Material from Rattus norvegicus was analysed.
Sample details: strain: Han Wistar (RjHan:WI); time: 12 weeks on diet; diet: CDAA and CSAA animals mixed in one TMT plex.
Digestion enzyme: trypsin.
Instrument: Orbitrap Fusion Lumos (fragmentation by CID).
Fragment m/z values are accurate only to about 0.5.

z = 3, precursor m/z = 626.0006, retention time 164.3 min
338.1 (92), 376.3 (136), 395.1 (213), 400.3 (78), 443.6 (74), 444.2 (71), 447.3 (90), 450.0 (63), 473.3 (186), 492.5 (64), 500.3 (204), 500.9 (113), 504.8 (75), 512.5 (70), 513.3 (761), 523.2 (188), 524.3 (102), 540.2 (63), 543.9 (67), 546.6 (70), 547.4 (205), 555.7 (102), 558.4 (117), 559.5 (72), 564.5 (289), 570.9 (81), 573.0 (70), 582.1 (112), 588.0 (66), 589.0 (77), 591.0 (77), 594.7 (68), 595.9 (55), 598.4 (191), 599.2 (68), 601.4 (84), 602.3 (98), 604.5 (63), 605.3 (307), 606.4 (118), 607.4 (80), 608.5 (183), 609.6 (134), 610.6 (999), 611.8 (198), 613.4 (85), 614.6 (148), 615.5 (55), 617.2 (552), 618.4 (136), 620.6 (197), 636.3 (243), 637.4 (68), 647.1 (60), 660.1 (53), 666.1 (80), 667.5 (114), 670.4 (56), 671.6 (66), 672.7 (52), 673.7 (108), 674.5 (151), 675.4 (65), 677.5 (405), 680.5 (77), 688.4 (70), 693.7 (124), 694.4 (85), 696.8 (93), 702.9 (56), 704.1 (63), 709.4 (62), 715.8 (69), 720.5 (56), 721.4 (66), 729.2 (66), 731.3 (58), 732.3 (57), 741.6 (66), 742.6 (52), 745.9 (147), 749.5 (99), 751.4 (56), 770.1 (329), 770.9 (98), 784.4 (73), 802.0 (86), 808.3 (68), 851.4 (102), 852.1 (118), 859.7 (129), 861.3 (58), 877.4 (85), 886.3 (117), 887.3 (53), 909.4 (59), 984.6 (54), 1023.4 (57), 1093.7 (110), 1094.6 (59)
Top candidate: [+229.1629]-VAC[+57.0215]NPDLQLLQGYR (highly likely, 90%)
Modified residues: a TMT 6/10/11-plex tag on the N-terminus and carbamidomethylation on C3
Error: -4.0 ppm
Share of listed intensity explained: 23%
Protein: Triokinase/FMN cyclase (Tkfc, Q4KLZ6)
Precursor neutral mass: 1874.980 Da
Stretches of unproven order: V1-A2, C3-N4, P5-D6
Marked peaks: 338.1 y2, 395.1 y3, 523.2 y4, 636.3 y5, 749.5 y6, 877.4 y7, 602.3 y10^2, 400.3 b2, 674.5 b4, 886.3 b6, 500.3 b7^2, 564.5 b8^2, 677.5 b10^2, 770.1 b12^2, 851.4 b13^2, 637.4 y5+i, 675.4 b4+i, 887.3 b6+i